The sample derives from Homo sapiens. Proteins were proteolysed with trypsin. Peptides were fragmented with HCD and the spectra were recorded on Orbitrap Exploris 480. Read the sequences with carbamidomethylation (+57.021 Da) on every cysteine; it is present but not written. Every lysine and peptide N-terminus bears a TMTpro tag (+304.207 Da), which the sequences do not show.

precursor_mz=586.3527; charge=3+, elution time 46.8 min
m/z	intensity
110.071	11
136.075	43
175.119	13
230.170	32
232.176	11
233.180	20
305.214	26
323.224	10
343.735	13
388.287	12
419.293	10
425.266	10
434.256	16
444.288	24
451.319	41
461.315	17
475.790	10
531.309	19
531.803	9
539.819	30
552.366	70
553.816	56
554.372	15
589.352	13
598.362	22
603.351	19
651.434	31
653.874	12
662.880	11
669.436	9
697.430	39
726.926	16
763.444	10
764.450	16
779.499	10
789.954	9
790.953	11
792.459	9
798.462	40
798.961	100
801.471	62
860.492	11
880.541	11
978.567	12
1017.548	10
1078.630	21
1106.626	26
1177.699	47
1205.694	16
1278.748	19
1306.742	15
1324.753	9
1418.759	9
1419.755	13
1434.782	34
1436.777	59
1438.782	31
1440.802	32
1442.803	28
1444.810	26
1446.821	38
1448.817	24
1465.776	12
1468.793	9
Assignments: 451.319 (y1), 552.366 (y2), 651.434 (y3), 779.499 (y4), 880.541 (y5), 461.315 (b1), 978.567 (b6), 1106.626 (b7), 553.816 (b7++), 1205.694 (b8), 603.351 (b8++), 1306.742 (b9), 653.874 (b9++), 598.362 (b3-NH3), 697.430 (b4-NH3), 860.492 (b5-NH3), 1078.630 (a7), 1177.699 (a8), 1278.748 (a9), 136.075 (Imm-Y), 305.214 (cleaved tag)
ID: RPGVYTQVTK
Confidence in the match: good
Mods: only the fixed ones
Elemental formula: C67[13C]14H135N17[15N]4O21
Monoisotopic mass: 1756.0492 Da
Precursor error: -7.4 ppm
Cleavages seen: 6 of 9
Protein: Factor VII-activating protease (HABP2, Q14520)
Position in protein: 536-545
Order taken from the database: P2-Y5